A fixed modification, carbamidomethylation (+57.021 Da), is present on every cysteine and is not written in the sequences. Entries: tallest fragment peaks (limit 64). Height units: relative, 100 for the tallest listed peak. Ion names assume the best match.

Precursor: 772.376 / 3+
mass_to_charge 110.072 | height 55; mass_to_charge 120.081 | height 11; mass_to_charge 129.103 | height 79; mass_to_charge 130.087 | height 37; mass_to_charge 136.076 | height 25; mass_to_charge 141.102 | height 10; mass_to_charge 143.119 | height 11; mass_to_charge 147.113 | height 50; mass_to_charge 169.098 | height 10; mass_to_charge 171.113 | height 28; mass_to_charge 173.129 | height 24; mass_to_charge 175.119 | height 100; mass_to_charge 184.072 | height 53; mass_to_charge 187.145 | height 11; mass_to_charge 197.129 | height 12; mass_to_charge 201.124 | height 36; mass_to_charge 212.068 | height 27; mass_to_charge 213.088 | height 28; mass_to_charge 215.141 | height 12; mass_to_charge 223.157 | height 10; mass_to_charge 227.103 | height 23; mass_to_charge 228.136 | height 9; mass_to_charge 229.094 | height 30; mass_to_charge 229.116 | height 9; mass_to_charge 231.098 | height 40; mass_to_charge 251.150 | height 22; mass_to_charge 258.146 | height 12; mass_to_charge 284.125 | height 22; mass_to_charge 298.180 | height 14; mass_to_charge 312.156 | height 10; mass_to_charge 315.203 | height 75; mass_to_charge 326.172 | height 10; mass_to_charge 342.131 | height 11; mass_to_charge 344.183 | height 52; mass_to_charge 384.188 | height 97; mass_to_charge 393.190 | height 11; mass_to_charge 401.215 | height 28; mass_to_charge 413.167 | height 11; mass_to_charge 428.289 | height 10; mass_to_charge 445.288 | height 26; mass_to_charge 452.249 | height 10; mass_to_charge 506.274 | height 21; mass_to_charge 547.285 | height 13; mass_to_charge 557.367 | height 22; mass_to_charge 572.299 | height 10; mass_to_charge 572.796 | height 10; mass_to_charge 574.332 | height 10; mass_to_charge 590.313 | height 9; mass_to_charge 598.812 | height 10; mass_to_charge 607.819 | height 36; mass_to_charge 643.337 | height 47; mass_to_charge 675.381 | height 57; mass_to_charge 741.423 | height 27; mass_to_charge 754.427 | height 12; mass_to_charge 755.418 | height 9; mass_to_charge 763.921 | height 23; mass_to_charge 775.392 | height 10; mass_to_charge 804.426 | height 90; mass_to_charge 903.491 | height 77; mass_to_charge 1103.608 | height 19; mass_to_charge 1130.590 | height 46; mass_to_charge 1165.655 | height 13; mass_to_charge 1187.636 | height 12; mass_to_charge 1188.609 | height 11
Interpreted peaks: 110.072 [H immonium], 120.081 [F immonium], 129.103 [y(1)-H2O+], 130.087 [y(1)-NH3+], 147.113 [y(1)+], 212.068 [b(2)-NH3+], 228.136 [int GGI], 229.094 [b(2)+], 393.190 [int PTGH], 445.288 [y(4)+], 452.249 [y(8)++], 506.274 [int PTGHI], 574.332 [y(5)+], 675.381 [y(6)+], 804.426 [y(7)+], 903.491 [y(8)+], 1187.636 [y(12)+]
Peptide candidates: {"NNPTGHIFSCGGGIVETEAARK": "very likely, 90%"}
Explained intensity: 35% | Protein's organism: Neurospora crassa | Observed mass: 2314.106 Da | Residues the ladder does not order: P3-C10, G11-I14, A19-R21

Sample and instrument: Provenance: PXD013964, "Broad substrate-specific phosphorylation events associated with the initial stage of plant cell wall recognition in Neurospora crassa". Sample source (organism): Neurospora crassa. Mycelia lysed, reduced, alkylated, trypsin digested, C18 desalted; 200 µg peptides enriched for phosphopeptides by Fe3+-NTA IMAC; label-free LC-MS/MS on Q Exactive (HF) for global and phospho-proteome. Sample conditions: strain: FGSC 2489; genotype: wild type; medium: Vogel's salts, pre-grown on 2% sucrose; treatment: D-galacturonic acid + L-rhamnose; dose: 1 mM each; time: 2 minute. Enzyme: trypsin.